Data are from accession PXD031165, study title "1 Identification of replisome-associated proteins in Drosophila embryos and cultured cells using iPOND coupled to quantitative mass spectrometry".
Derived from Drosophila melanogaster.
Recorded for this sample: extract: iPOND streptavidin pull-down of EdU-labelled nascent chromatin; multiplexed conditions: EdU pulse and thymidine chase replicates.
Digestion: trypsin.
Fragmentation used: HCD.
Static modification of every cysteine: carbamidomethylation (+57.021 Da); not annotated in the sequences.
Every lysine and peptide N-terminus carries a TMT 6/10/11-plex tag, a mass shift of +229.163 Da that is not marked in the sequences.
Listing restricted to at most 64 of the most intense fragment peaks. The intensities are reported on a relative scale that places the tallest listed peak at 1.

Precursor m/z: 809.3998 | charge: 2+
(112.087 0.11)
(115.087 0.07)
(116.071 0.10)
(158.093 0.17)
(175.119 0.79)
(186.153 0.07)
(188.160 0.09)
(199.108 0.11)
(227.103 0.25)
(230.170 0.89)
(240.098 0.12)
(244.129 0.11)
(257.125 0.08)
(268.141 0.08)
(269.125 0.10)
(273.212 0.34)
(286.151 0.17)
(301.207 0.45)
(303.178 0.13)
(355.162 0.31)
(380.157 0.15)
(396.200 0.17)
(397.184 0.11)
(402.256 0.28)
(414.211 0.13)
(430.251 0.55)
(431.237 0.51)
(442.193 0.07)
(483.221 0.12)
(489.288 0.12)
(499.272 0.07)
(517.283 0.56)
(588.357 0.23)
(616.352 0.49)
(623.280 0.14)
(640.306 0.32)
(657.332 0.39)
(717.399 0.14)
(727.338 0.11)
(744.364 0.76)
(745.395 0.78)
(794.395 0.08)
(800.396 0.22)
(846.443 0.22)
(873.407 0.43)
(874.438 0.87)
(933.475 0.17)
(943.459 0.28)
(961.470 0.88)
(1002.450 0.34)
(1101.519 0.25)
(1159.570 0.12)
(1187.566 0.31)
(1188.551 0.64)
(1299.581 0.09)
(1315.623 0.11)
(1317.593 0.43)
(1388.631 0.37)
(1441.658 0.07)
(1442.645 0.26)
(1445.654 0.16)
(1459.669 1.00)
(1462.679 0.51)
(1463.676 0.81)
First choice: AESVEESPEQQR
Assignment confidence: 0.99
Runners-up: n/a
Mods: only the fixed ones; Calculated monoisotopic mass: 1616.7845 Da; Mass error: +0.3 ppm; Explained intensity: 76%; Backbone bonds with an ion: 10 of 11
Annotated peaks:
(112.087 0.11) "immonium R-NH3"
(115.087 0.07) "?"
(116.071 0.10) "?"
(158.093 0.17) "y1-NH3"
(175.119 0.79) "y1"
(186.153 0.07) "?"
(188.160 0.09) "?"
(199.108 0.11) "PE-CO internal"
(227.103 0.25) "PE internal"
(230.170 0.89) "tag ion"
(240.098 0.12) "?"
(244.129 0.11) "?"
(257.125 0.08) "QQ internal"
(268.141 0.08) "?"
(269.125 0.10) "?"
(273.212 0.34) "a1"
(286.151 0.17) "y2-NH3"
(301.207 0.45) "b1"
(303.178 0.13) "y2"
(355.162 0.31) "PEQ internal"
(380.157 0.15) "?"
(396.200 0.17) "?"
(397.184 0.11) "?"
(402.256 0.28) "a2"
(414.211 0.13) "y3-NH3"
(430.251 0.55) "b2"
(431.237 0.51) "y3"
(442.193 0.07) "SPEQ internal"
(483.221 0.12) "PEQQ internal"
(489.288 0.12) "a3"
(499.272 0.07) "b3-H2O"
(517.283 0.56) "b3"
(588.357 0.23) "a4"
(616.352 0.49) "b4"
(623.280 0.14) "?"
(640.306 0.32) "y5-NH3"
(657.332 0.39) "y5"
(717.399 0.14) "a5"
(727.338 0.11) "y6-NH3"
(744.364 0.76) "y6"
(745.395 0.78) "b5"
(794.395 0.08) "?"
(800.396 0.22) "precursor-H2O²⁺"
(846.443 0.22) "a6"
(873.407 0.43) "y7"
(874.438 0.87) "b6"
(933.475 0.17) "a7"
(943.459 0.28) "b7-H2O"
(961.470 0.88) "b7"
(1002.450 0.34) "y8"
(1101.519 0.25) "y9"
(1159.570 0.12) "a9"
(1187.566 0.31) "b9"
(1188.551 0.64) "y10"
(1299.581 0.09) "y11-H2O"
(1315.623 0.11) "b10"
(1317.593 0.43) "y11"
(1388.631 0.37) "?"
(1441.658 0.07) "?"
(1442.645 0.26) "?"
(1445.654 0.16) "?"
(1459.669 1.00) "?"
(1462.679 0.51) "?"
(1463.676 0.81) "?"